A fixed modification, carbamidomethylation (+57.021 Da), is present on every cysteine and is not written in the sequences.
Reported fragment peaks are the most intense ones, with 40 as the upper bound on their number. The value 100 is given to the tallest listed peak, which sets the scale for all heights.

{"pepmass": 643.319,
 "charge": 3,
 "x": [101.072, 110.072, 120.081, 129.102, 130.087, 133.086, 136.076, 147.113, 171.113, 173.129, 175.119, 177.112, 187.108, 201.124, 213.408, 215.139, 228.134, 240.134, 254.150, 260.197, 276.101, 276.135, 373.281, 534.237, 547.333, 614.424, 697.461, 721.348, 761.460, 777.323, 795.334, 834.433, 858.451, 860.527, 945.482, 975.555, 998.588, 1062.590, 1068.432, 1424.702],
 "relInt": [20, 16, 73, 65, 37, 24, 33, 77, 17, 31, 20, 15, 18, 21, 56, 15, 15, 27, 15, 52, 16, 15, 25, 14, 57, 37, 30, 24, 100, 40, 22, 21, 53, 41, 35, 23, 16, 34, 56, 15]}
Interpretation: EKFM(ox)QDASDVM(ox)QLLLK
P(correct): 0.99
Molecular formula: C83H138N20O28S2; From protein: Importin-5 (IPO5, O00410); Organism: Homo sapiens
Fragment annotation:
* 101.072 = Imm-Q
* 120.081 = Imm-F
* 129.102 = y1-H2O
* 130.087 = y1-NH3
* 147.113 = y1
* 240.134 = b2-H2O
* 260.197 = y2
* 276.101 = internal M(ox)Q
* 373.281 = y3
* 534.237 = b4-H2O
* 614.424 = y5
* 697.461 = y6-CH4SO
* 761.460 = y6
* 777.323 = b6-H2O
* 795.334 = b6
* 860.527 = y7
* 975.555 = y8
* 998.588 = y9-CH4SO
* 1062.590 = y9
* 1068.432 = b9

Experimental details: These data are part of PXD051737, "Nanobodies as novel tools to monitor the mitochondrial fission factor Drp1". Sample species: Homo sapiens. Conditions of this sample: strain: HEK293; material: cell lysate pull-down (bound fraction); extract: nanotrap immunoprecipitation. The protease here was trypsin. The instrument used was Q Exactive HF. Processing: isotope clusters collapsed and converted to charge 1; other peaks left as measured.